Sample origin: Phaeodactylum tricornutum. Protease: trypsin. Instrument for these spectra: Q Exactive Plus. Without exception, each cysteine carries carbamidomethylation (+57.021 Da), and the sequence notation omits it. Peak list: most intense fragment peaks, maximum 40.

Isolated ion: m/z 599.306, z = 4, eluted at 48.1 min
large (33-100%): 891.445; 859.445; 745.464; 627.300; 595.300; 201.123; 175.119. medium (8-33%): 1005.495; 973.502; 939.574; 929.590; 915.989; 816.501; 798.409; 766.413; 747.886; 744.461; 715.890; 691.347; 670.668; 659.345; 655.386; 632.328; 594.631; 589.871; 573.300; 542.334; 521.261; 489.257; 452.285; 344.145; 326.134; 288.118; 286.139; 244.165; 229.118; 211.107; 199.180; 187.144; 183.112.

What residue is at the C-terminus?
R, that is, arginine.

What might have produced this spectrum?
GVEVDIGETLKPDEYIGM[+15.9949]TRR - 0.99

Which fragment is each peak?
y1 at 175.119; b3 at 286.139; internal GET at 288.118; internal EVD-H2O at 326.134; internal EVD at 344.145; y8-CH4SO++ at 489.257; y8++ at 521.261; y15+++ at 594.631; y10-CH4SO++ at 595.300; y10++ at 627.300; y16+++ at 632.328; y11-CH4SO++ at 659.345; y17+++ at 670.668; y11++ at 691.347; y12-CH4SO++ at 715.890; y12++ at 747.886; y13-CH4SO++ at 766.413; y13++ at 798.409; y15-CH4SO++ at 859.445; y15++ at 891.445; y17-CH4SO++ at 973.502; y17++ at 1005.495

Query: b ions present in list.
b3.

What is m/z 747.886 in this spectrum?
Peak at m/z 747.886, assigned y12++: the last 12 residues (LKPDEYIGMTRR), charge 2+.

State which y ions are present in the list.
y1, y8, y10, y11, y12, y13, y15, y16 and y17.

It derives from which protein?
Geranylgeranyl diphosphate reductase, chloroplastic (PTTT1_LOCUS1495, A0A8J9T4A5), residues 11 to 31.